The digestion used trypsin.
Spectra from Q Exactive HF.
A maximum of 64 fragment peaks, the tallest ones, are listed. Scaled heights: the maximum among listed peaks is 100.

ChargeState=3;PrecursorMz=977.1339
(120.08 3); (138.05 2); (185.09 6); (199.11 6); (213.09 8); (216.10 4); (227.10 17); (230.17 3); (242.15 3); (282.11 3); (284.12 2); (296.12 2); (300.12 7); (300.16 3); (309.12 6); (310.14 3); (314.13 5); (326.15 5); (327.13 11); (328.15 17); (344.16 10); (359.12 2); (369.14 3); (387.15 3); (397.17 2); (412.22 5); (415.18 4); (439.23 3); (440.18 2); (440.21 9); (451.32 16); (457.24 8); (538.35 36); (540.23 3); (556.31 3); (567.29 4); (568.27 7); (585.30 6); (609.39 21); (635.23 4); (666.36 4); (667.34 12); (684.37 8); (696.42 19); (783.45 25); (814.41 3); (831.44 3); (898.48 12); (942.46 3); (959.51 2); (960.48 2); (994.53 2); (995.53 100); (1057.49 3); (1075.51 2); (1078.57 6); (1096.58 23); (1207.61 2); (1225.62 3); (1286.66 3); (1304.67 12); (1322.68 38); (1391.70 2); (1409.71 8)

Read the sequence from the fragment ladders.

With m/z 977.1339 and charge 3+, the precursor has a neutral mass of 2928.380 Da.

Series: y; read from: C-terminus; start: water plus a proton (19.018):
y1 451.32: +432.30 = K(+304.21)
y2 538.35: +87.03 = S
y3 609.39: +71.04 = A
y4 696.42: +87.03 = S
y5 783.45: +87.03 = S
y6 898.48: +115.03 = D
y7 995.53: +97.05 = P
y8 1096.58: +101.05 = T
y9 1225.62: +129.04 = E
y10 1322.68: +97.06 = P
y11 1409.71: +87.03 = S
Going from the last y ion to the whole peptide (MH+): 1519.68 = a gap (residues unknown)

The b ladder begins at 1.007 (a proton) and is read from the N-terminus:
b2 216.10: +215.09 = a gap, perhaps N + T, or Q + S
b3 344.16: +128.06 = Q
b4 457.24: +113.08 = L/I
b5 585.30: +128.06 = Q
b6 684.37: +99.07 = V
b7 831.44: +147.07 = F
b8 960.48: +129.04 = E
b9 1075.51: +115.03 = D

The complement of y 1409.71 lies 445.17 from b 1075.51: a gap (residues unknown)

Reading, N- to C-terminus: <gap 215.09>QLQVFED<gap 445.17>SPETPDSSASK(+304.21) (unresolved stretches are given as masses). I and L are not distinguished.

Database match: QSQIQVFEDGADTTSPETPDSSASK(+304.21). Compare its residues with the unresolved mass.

215.09 = QS (calculated 215.091)
445.17 = GADTT (calculated 445.181)
Whole peptide: calculated 2928.380 Da, measured 2928.380.

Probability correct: 99%
Peak annotations: 995.53 is y7 | 1322.68 is y10 | 538.35 is y2 | 783.45 is y5 | 1096.58 is y8 | 609.39 is y3 | 696.42 is y4 | 328.15 is int(PET) | 227.10 is int(PE) | 451.32 is y1 | 667.34 is b6-17 | 1304.67 is y10-18 | 898.48 is y6 | 327.13 is b3-17 | 344.16 is b3 | 440.21 is b4-17 | 213.09 is int(PD) | 457.24 is b4 | 684.37 is b6 | 1409.71 is y11 | 568.27 is b5-17 | 300.12 is int(PDS) | 185.09 is int(SP) | 1078.57 is y8-18 | 199.11 is int(TP) | 585.30 is b5 | 326.15 is b3-18 | 314.13 is int(SPE) | 216.10 is b2 | 666.36 is b6-18 | 567.29 is b5-18 | 415.18 is int(TSPE) | 439.23 is b4-18 | 831.44 is b7 | 242.15 is int(QI) | 282.11 is int(PDS-18) | 310.14 is int(PET-18) | 1225.62 is y9 | 120.08 is imm(F) | 540.23 is int(PETPD) | 1057.49 is b9-18 | 942.46 is b8-18 | 814.41 is b7-17 | 387.15 is int(PDSS) | 1391.70 is y11-18 | 960.48 is b8 | 1207.61 is y9-18 | 1075.51 is b9 | 359.12 is int(DGAD) | 296.12 is int(SPE-18)